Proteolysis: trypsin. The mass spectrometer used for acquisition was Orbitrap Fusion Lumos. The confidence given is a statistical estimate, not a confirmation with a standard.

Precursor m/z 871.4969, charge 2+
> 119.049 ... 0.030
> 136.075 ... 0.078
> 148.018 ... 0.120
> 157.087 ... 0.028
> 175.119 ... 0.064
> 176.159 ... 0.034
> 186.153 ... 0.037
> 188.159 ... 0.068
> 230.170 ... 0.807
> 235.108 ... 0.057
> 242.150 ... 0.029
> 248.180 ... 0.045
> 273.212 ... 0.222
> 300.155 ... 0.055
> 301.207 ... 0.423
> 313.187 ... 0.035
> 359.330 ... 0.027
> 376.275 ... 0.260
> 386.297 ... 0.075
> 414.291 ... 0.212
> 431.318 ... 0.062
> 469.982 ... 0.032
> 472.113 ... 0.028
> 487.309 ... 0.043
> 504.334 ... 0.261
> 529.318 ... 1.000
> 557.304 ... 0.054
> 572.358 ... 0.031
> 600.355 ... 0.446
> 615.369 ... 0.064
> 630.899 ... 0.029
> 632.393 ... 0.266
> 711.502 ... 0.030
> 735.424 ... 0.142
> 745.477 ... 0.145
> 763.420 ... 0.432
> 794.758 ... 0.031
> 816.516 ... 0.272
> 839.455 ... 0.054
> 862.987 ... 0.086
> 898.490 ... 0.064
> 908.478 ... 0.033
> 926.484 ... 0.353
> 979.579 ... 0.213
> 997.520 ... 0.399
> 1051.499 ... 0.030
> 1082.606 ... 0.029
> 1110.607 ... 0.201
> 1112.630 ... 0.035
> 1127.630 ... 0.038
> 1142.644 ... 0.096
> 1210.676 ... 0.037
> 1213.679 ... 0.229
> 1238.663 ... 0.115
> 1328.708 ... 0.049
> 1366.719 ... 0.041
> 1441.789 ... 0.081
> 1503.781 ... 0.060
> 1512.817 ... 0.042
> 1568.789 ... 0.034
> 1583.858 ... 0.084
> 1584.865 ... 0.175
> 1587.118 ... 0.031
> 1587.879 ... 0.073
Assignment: (tmt)-ALDAYYALQQK(tmt)
Estimated confidence: very strong
Mods: a TMT 6/10/11-plex tag on the N-terminus and a TMT 6/10/11-plex tag on K11 | Chemical formula: C75[13C]8H130N16[15N]2O22 | Matched intensity: 84% | Bonds covered: 10 of 10 | Measured neutral mass: 1740.979 Da
Peaks accounted for: 136.08 imm. Y, 230.17 whole tag, 235.11 internal-AY, 242.15 internal-LQ, 273.21 a1+, 300.16 internal-LDA, 301.21 b1+, 313.19 internal-ALQ, 376.28 y1+, 386.30 a2+, 414.29 b2+, 487.31 y2-NH3+, 504.33 y2+, 529.32 b3+, 572.36 a4+, 600.36 b4+, 615.37 y3-NH3+, 632.39 y3+, 735.42 a5+, 745.48 y4+, 763.42 b5+, 816.52 y5+, 862.99 prec-NH3++, 898.49 a6+, 908.48 b6-H2O+, 926.48 b6+, 979.58 y6+, 997.52 b7+, 1082.61 a8+, 1110.61 b8+, 1142.64 y7+, 1213.68 y8+, 1238.66 b9+, 1328.71 y9+, 1366.72 b10+, 1441.79 y10+